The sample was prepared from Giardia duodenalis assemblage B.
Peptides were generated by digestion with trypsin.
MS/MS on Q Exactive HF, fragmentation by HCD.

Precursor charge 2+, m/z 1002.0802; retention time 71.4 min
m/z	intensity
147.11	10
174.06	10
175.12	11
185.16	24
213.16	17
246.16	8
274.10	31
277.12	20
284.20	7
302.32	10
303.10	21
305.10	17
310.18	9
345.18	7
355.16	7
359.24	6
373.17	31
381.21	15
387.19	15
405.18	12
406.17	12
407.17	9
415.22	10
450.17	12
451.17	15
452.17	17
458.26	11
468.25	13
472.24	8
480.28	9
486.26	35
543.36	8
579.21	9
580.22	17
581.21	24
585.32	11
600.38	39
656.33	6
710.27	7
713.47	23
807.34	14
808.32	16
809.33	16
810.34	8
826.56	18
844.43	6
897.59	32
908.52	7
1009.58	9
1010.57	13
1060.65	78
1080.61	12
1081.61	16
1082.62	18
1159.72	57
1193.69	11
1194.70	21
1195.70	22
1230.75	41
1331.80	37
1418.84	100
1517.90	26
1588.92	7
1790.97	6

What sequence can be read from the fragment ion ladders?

The precursor ion (m/z 1002.0802, charge 2+) has a neutral mass of 2002.146 Da.

y fragments, read from the C-terminus, starting with one water and one proton (19.018):
y1 175.12: +156.10 = R
y2 246.16: +71.04 = A
y3 359.24: +113.08 = L/I
y5 543.36: +184.12 = perhaps A + L/I (order unknown)
y6 600.38: +57.02 = G
y7 713.47: +113.09 = L/I
y8 826.56: +113.09 = L/I
y9 897.59: +71.03 = A
y10 1060.65: +163.06 = Y
y11 1159.72: +99.07 = V
y12 1230.75: +71.03 = A
y13 1331.80: +101.05 = T
y14 1418.84: +87.04 = S
y15 1517.90: +99.06 = V
y16 1588.92: +71.02 = A
The gap from the last y ion to the whole peptide (MH+) is 414.23, which corresponds to a gap of unknown composition

In the b series, reading runs from the N-terminus and begins at a proton (1.007):
b2 213.16: +212.15 = perhaps L/I + V (order unknown)
b4 415.22: +202.06 = perhaps A + M, or D + S (order unknown)
b5 486.26: +71.04 = A
b6 585.32: +99.06 = V
b 844.43: +259.11 = perhaps C(+57.02) + V, or M + Q (order unknown)

Putting the steps together: {212.15}{202.06}AVSTAVYALLG{184.12}LAR. This is not a full sequence. Any L could be I.

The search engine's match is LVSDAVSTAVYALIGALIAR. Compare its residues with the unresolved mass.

LV weighs 212.152, for the gap of 212.15.
SD weighs 202.059, for the gap of 202.06.
AL weighs 184.121, for the gap of 184.12.
Its calculated mass is 2002.146 Da, and the precursor gives 2002.146.

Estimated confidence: 99%
Matched peaks:
m/z 1418.84: y14
m/z 1060.65: y10
m/z 1159.72: y11
m/z 1230.75: y12
m/z 600.38: y6
m/z 1331.80: y13
m/z 486.26: b5
m/z 897.59: y9
m/z 274.10: internal SDA
m/z 373.17: internal VSDA
m/z 1517.90: y15
m/z 185.16: a2
m/z 713.47: y7
m/z 826.56: y8
m/z 213.16: b2
m/z 468.25: b5-H2O
m/z 175.12: y1
m/z 458.26: a5
m/z 585.32: b6
m/z 415.22: b4
m/z 246.16: y2
m/z 543.36: y5
m/z 284.20: internal LIG
m/z 1588.92: y16
m/z 844.43: b9
m/z 359.24: y3